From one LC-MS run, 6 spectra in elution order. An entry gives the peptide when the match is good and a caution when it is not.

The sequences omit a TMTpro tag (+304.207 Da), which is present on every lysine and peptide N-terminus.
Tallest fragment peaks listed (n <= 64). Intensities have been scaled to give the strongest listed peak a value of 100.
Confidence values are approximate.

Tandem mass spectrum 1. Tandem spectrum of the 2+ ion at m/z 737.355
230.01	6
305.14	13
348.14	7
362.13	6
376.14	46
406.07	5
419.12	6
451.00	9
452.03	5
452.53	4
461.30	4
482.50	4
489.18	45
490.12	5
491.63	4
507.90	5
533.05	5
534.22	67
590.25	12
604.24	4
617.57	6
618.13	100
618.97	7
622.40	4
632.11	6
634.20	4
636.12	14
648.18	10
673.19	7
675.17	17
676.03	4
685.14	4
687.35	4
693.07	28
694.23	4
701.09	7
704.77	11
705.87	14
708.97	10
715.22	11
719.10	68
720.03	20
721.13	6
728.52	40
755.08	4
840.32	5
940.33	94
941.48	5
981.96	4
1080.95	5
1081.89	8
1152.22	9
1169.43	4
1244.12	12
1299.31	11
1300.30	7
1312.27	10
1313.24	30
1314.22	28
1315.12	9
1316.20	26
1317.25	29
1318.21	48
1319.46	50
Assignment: GGDGGNGM[Dioxidation]VAFR
P(correct): 0.90
PTMs: dioxidation on M8
Chemical formula: C54[13C]7H97N17[15N]2O21S
Bonds covered: 6 of 11
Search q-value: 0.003
Order not shown by the fragments: N6-A10
Ion assignments:
230.01	6	unknown
305.14	13	y2-17
348.14	7	unknown
362.13	6	b1
376.14	46	y3-17
406.07	5	unknown
419.12	6	b2
451.00	9	unknown
452.03	5	unknown
452.53	4	unknown
461.30	4	unknown
482.50	4	unknown
489.18	45	unknown
490.12	5	unknown
491.63	4	unknown
507.90	5	unknown
533.05	5	unknown
534.22	67	b3
590.25	12	unknown
604.24	4	unknown
617.57	6	unknown
618.13	100	unknown
618.97	7	unknown
622.40	4	unknown
632.11	6	unknown
634.20	4	unknown
636.12	14	unknown
648.18	10	b5
673.19	7	unknown
675.17	17	unknown
676.03	4	unknown
685.14	4	unknown
687.35	4	unknown
693.07	28	unknown
694.23	4	unknown
701.09	7	unknown
704.77	11	unknown
705.87	14	unknown
708.97	10	unknown
715.22	11	unknown
719.10	68	unknown
720.03	20	unknown
721.13	6	unknown
728.52	40	precursor-18^2
755.08	4	unknown
840.32	5	unknown
940.33	94	y9
941.48	5	y9+i
981.96	4	unknown
1080.95	5	unknown
1081.89	8	unknown
1152.22	9	b10
1169.43	4	unknown
1244.12	12	unknown
1299.31	11	b11
1300.30	7	b11+i
1312.27	10	unknown
1313.24	30	unknown
1314.22	28	unknown
1315.12	9	unknown
1316.20	26	unknown
1317.25	29	unknown
1318.21	48	unknown
1319.46	50	unknown

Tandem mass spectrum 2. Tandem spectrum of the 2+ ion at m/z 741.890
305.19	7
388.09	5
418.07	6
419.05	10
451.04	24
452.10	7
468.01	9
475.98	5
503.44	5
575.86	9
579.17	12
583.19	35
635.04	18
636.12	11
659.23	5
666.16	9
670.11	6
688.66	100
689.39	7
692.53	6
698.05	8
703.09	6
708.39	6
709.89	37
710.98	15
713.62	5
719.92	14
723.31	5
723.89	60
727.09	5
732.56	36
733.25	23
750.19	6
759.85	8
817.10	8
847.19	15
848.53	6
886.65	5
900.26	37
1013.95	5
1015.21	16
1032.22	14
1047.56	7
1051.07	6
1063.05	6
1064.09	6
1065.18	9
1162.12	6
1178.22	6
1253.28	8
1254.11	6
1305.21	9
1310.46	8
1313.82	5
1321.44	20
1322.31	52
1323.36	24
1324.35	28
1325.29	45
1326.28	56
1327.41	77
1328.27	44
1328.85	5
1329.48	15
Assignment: M[Dioxidation]DSFSQK
P(correct): 0.90
PTMs: dioxidation on M1
Chemical formula: C51[13C]14H105N11[15N]4O21S
Bonds covered: 6 of 6
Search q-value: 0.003
Order not shown by the fragments: none
Ion assignments:
305.19	7	unknown
388.09	5	unknown
418.07	6	unknown
419.05	10	unknown
451.04	24	y1
452.10	7	y1+i
468.01	9	b1
475.98	5	unknown
503.44	5	unknown
575.86	9	unknown
579.17	12	y2
583.19	35	b2
635.04	18	unknown
636.12	11	unknown
659.23	5	unknown
666.16	9	y3
670.11	6	b3
688.66	100	unknown
689.39	7	unknown
692.53	6	unknown
698.05	8	unknown
703.09	6	unknown
708.39	6	unknown
709.89	37	unknown
710.98	15	unknown
713.62	5	unknown
719.92	14	unknown
723.31	5	unknown
723.89	60	unknown
727.09	5	unknown
732.56	36	precursor-18^2
733.25	23	unknown
750.19	6	unknown
759.85	8	unknown
817.10	8	b4
847.19	15	unknown
848.53	6	unknown
886.65	5	unknown
900.26	37	y5
1013.95	5	unknown
1015.21	16	y6 or b6-17
1032.22	14	b6
1047.56	7	unknown
1051.07	6	unknown
1063.05	6	unknown
1064.09	6	unknown
1065.18	9	unknown
1162.12	6	unknown
1178.22	6	unknown
1253.28	8	unknown
1254.11	6	unknown
1305.21	9	unknown
1310.46	8	unknown
1313.82	5	unknown
1321.44	20	unknown
1322.31	52	unknown
1323.36	24	unknown
1324.35	28	unknown
1325.29	45	unknown
1326.28	56	unknown
1327.41	77	unknown
1328.27	44	unknown
1328.85	5	unknown
1329.48	15	unknown

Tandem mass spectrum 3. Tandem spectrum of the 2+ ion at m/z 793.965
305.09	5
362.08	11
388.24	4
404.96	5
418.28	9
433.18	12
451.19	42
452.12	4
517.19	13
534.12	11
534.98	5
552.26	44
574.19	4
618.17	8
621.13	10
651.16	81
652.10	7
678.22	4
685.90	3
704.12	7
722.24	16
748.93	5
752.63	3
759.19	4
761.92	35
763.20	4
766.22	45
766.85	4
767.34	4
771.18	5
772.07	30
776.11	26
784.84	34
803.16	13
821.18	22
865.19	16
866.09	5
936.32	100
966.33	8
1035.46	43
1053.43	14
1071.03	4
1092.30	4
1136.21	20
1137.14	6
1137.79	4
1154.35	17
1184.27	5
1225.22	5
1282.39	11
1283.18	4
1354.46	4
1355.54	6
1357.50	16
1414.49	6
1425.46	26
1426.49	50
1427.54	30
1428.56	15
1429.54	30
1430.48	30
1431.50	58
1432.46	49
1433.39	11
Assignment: GATSTVDVTK
P(correct): 0.99
PTMs: only the fixed ones
Chemical formula: C56[13C]14H121N13[15N]4O23
Bonds covered: 9 of 9
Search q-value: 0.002
Order not shown by the fragments: none
Ion assignments:
305.09	5	unknown
362.08	11	b1
388.24	4	unknown
404.96	5	a2
418.28	9	unknown
433.18	12	unknown
451.19	42	y1
452.12	4	y1+i
517.19	13	unknown
534.12	11	b3
534.98	5	b3+i
552.26	44	y2
574.19	4	unknown
618.17	8	unknown
621.13	10	b4
651.16	81	y3
652.10	7	y3+i
678.22	4	unknown
685.90	3	unknown
704.12	7	b5-18
722.24	16	b5
748.93	5	unknown
752.63	3	unknown
759.19	4	unknown
761.92	35	unknown
763.20	4	unknown
766.22	45	y4
766.85	4	unknown
767.34	4	unknown
771.18	5	unknown
772.07	30	unknown
776.11	26	unknown
784.84	34	precursor-18^2
803.16	13	b6-18
821.18	22	b6
865.19	16	y5
866.09	5	y5+i
936.32	100	b7
966.33	8	y6
1035.46	43	b8
1053.43	14	y7
1071.03	4	unknown
1092.30	4	unknown
1136.21	20	unknown
1137.14	6	unknown
1137.79	4	unknown
1154.35	17	y8
1184.27	5	unknown
1225.22	5	unknown
1282.39	11	unknown
1283.18	4	unknown
1354.46	4	unknown
1355.54	6	unknown
1357.50	16	unknown
1414.49	6	unknown
1425.46	26	unknown
1426.49	50	unknown
1427.54	30	unknown
1428.56	15	unknown
1429.54	30	unknown
1430.48	30	unknown
1431.50	58	unknown
1432.46	49	unknown
1433.39	11	unknown

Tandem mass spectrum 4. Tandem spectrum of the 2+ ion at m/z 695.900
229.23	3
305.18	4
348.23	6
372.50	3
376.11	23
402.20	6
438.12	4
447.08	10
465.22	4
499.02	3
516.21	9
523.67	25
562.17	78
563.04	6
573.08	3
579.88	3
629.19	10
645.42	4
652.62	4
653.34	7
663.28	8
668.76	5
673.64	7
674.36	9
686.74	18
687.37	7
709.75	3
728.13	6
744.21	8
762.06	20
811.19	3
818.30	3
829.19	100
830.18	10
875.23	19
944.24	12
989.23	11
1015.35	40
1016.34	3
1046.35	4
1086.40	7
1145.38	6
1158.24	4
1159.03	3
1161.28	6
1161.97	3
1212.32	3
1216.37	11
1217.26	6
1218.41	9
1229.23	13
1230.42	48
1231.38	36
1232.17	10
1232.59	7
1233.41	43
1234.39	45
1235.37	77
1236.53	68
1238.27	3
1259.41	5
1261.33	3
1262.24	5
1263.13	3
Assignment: AADTVINGVAR
P(correct): 0.99
PTMs: only the fixed ones
Chemical formula: C53[13C]7H104N16[15N]2O19
Bonds covered: 10 of 10
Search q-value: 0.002
Order not shown by the fragments: none
Ion assignments:
229.23	3	unknown
305.18	4	unknown
348.23	6	a1
372.50	3	unknown
376.11	23	b1
402.20	6	y4
438.12	4	unknown
447.08	10	b2
465.22	4	unknown
499.02	3	unknown
516.21	9	y5
523.67	25	unknown
562.17	78	b3
563.04	6	b3+i
573.08	3	unknown
579.88	3	unknown
629.19	10	y6
645.42	4	unknown
652.62	4	unknown
653.34	7	unknown
663.28	8	b4
668.76	5	unknown
673.64	7	unknown
674.36	9	unknown
686.74	18	precursor-18^2
687.37	7	unknown
709.75	3	unknown
728.13	6	y7
744.21	8	b5-18
762.06	20	b5
811.19	3	y8-18
818.30	3	unknown
829.19	100	y8
830.18	10	y8+i
875.23	19	b6
944.24	12	y9
989.23	11	b7
1015.35	40	y10
1016.34	3	y10+i
1046.35	4	b8
1086.40	7	unknown
1145.38	6	b9
1158.24	4	unknown
1159.03	3	unknown
1161.28	6	unknown
1161.97	3	unknown
1212.32	3	unknown
1216.37	11	b10
1217.26	6	b10+i
1218.41	9	unknown
1229.23	13	unknown
1230.42	48	unknown
1231.38	36	unknown
1232.17	10	unknown
1232.59	7	unknown
1233.41	43	unknown
1234.39	45	unknown
1235.37	77	unknown
1236.53	68	unknown
1238.27	3	unknown
1259.41	5	unknown
1261.33	3	unknown
1262.24	5	unknown
1263.13	3	unknown

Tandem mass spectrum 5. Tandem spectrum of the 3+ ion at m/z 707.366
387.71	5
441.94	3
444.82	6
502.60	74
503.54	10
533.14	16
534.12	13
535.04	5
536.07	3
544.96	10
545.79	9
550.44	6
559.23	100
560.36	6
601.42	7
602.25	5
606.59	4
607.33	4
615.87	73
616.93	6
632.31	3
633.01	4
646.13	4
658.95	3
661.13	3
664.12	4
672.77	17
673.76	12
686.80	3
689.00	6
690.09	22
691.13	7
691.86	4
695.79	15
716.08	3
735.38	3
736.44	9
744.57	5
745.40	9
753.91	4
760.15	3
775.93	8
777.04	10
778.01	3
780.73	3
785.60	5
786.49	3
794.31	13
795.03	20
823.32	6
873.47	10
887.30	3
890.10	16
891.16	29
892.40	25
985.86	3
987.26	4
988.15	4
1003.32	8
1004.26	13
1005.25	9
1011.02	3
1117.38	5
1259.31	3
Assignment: HGFQNDLIN[Deamidated]SGVGETAR
P(correct): 0.50
Runners-up: HGFQNDLINSGVGETAR via the M+1 peak (prob. 0.25); HGFQN[Deamidated]DLINSGVGETAR (prob. 0.15)
Deamidation and a 13C precursor both add about 1 Da.
Ion assignments under the best match:
387.71	5	unknown
441.94	3	b1
444.82	6	unknown
502.60	74	y10^2
503.54	10	unknown
533.14	16	y5
534.12	13	unknown
535.04	5	unknown
536.07	3	unknown
544.96	10	unknown
545.79	9	unknown
550.44	6	unknown
559.23	100	y11^2
560.36	6	unknown
601.42	7	unknown
602.25	5	unknown
606.59	4	unknown
607.33	4	unknown
615.87	73	unknown
616.93	6	unknown
632.31	3	y6
633.01	4	unknown
646.13	4	b3
658.95	3	unknown
661.13	3	unknown
664.12	4	unknown
672.77	17	b9^2
673.76	12	unknown
686.80	3	unknown
689.00	6	unknown
690.09	22	unknown
691.13	7	unknown
691.86	4	unknown
695.79	15	unknown
716.08	3	unknown
735.38	3	unknown
736.44	9	unknown
744.57	5	unknown
745.40	9	unknown
753.91	4	unknown
760.15	3	unknown
775.93	8	unknown
777.04	10	unknown
778.01	3	unknown
780.73	3	unknown
785.60	5	unknown
786.49	3	unknown
794.31	13	b12^2
795.03	20	unknown
823.32	6	unknown
873.47	10	unknown
887.30	3	b14^2
890.10	16	unknown
891.16	29	y9
892.40	25	unknown
985.86	3	unknown
987.26	4	unknown
988.15	4	unknown
1003.32	8	b6
1004.26	13	y10
1005.25	9	y10+i
1011.02	3	unknown
1117.38	5	y11
1259.31	3	unknown

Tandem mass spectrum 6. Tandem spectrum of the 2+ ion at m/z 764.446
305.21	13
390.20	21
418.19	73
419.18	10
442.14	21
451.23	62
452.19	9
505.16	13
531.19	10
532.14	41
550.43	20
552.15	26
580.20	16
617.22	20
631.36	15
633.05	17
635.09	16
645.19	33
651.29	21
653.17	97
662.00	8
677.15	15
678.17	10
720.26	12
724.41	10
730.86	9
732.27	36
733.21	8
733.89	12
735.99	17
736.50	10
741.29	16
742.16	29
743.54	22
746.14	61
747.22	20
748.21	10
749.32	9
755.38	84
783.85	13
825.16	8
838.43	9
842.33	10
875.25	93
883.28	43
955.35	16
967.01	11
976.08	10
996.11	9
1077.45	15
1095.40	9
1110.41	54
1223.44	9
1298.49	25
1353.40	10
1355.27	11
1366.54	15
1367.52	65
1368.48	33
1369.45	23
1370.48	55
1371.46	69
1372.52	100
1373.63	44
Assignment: ININ[Deamidated]DTTK
P(correct): 0.85
PTMs: deamidation on N4
Chemical formula: C54[13C]14H116N12[15N]4O22
Bonds covered: 6 of 7
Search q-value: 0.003
Order not shown by the fragments: N4-D5
Ion assignments:
305.21	13	unknown
390.20	21	a1
418.19	73	b1
419.18	10	b1+i
442.14	21	y5^2
451.23	62	y1
452.19	9	y1+i
505.16	13	unknown
531.19	10	unknown
532.14	41	b2
550.43	20	unknown
552.15	26	y2
580.20	16	unknown
617.22	20	a3
631.36	15	unknown
633.05	17	unknown
635.09	16	unknown
645.19	33	b3
651.29	21	unknown
653.17	97	y3
662.00	8	unknown
677.15	15	unknown
678.17	10	unknown
720.26	12	unknown
724.41	10	unknown
730.86	9	unknown
732.27	36	unknown
733.21	8	unknown
733.89	12	unknown
735.99	17	unknown
736.50	10	unknown
741.29	16	unknown
742.16	29	b4-18
743.54	22	unknown
746.14	61	unknown
747.22	20	unknown
748.21	10	unknown
749.32	9	unknown
755.38	84	precursor-18^2
783.85	13	unknown
825.16	8	unknown
838.43	9	unknown
842.33	10	unknown
875.25	93	b5
883.28	43	y5
955.35	16	unknown
967.01	11	unknown
976.08	10	unknown
996.11	9	unknown
1077.45	15	b7
1095.40	9	unknown
1110.41	54	y7
1223.44	9	unknown
1298.49	25	unknown
1353.40	10	unknown
1355.27	11	unknown
1366.54	15	unknown
1367.52	65	unknown
1368.48	33	unknown
1369.45	23	unknown
1370.48	55	unknown
1371.46	69	unknown
1372.52	100	unknown
1373.63	44	unknown

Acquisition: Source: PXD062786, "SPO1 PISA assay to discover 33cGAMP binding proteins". Origin (species): Bacillus phage SPO1. The sample was digested using trypsin. The instrument was Orbitrap Eclipse, and the fragmentation method was CID. Fragment masses are of low resolution, good to about 0.5 m/z.